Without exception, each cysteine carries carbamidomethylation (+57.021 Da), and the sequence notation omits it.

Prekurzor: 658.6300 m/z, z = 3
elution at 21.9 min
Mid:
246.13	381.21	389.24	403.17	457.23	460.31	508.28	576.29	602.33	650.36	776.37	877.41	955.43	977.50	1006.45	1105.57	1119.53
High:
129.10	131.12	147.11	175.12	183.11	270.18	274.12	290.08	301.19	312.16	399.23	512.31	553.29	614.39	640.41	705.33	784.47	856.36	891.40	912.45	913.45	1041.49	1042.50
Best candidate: AAEFHQGDVQDAECLQR (highly likely, 90%)
Precursor mass error: -0.8 ppm | Share of listed intensity explained: 17% | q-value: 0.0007 | Order not shown by the fragments: A1-D8, C14-Q16
Labelled peaks:
175.12 → y1
399.23 → y3-NH3
576.29 → y4
705.33 → y5
776.37 → y6
856.36 → b8
891.40 → y7
955.43 → b9

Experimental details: Enzyme used for proteolysis: trypsin. These are HCD spectra acquired on LTQ Orbitrap Elite.